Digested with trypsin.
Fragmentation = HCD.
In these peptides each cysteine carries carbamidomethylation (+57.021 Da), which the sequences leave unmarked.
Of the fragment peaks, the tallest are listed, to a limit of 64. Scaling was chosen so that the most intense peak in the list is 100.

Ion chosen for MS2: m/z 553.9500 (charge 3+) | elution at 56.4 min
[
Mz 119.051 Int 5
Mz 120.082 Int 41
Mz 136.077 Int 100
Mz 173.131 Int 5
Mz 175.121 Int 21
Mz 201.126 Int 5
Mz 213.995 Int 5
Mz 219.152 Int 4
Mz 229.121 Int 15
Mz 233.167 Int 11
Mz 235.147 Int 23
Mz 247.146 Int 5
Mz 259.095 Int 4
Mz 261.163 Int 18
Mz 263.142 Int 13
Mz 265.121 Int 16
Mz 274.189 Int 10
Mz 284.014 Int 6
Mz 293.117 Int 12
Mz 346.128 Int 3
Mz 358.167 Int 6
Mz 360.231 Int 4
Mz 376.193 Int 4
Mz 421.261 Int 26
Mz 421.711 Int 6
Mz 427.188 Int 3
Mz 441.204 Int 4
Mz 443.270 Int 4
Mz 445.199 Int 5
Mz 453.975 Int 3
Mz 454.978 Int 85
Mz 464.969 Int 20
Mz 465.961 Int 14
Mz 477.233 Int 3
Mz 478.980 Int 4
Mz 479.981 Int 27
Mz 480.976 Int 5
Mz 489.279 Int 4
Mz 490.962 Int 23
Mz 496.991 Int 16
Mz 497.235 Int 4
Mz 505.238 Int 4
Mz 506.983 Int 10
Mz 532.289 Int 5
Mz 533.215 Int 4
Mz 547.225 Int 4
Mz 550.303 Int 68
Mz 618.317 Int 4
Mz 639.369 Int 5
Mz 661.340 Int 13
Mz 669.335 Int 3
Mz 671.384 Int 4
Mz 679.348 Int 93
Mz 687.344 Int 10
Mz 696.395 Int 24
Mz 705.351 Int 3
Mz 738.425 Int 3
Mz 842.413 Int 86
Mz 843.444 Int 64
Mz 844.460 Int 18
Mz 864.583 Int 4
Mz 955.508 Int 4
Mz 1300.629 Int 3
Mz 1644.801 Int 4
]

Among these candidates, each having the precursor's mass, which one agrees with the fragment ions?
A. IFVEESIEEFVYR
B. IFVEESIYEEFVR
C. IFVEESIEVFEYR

Answer: B
The b and y ions that match come to 9 for A, 13 for B and 9 for C.

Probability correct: 99%
Fragment assignments:
175.121: y1
274.189: y2
421.261: y3
550.303: y4
679.348: y5
842.413: y6
421.711: y6++
955.508: y7
1300.629: y10
261.163: b2
360.231: b3
489.279: b4
618.317: b5
705.351: b6
532.289: y4-H2O
661.340: y5-H2O
687.344: b6-H2O
233.167: a2
173.131: int. SI-CO
201.126: int. SI
219.152: int. FV-CO
229.121: int. VE
247.146: int. FV
259.095: int. EE
265.121: int. YE-CO
293.117: int. YE
346.128: int. EES
358.167: int. VEE
376.193: int. FVE
445.199: int. VEES
505.238: int. FVEE
120.082: immonium F
136.077: immonium Y